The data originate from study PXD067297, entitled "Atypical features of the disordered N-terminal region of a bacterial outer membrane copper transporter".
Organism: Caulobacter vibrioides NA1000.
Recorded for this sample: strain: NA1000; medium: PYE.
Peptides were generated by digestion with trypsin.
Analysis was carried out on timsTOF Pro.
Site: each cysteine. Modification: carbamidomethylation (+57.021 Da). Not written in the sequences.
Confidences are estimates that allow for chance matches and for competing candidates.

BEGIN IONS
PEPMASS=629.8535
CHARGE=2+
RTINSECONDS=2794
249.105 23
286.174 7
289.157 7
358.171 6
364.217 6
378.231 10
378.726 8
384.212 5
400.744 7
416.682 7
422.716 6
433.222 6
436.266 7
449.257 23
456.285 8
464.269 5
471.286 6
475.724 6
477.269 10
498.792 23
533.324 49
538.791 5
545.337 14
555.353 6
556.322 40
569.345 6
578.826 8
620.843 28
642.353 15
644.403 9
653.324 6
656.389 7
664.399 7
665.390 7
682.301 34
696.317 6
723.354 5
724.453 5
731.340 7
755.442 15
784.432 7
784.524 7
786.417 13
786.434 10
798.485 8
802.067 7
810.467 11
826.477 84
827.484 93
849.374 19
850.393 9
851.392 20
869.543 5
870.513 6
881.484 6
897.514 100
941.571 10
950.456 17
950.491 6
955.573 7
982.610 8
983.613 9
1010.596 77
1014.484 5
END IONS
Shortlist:
1) RLGLSDLAALTE (high)
Modifications: none
Elemental formula: C54H95N15O19
Calculated mass: 1257.6929 Da
Precursor error: -0.3 ppm
Share of listed intensity explained: 42%
Bond coverage: 6 of 11
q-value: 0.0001
Organism: Caulobacter vibrioides
Neutral mass: 1257.692 Da
Residues the ladder does not order: R1-D6
Peaks accounted for: 897.514 [b9] | 826.477 [b8] | 1010.596 [b10] | 556.322 [b11++] | 620.843 [prec-H2O++] | 449.257 [b9++] | 249.105 [y2] | 755.442 [b7] | 642.353 [b6] | 378.231 [b7++] | 286.174 [int ALT] | 433.222 [y4]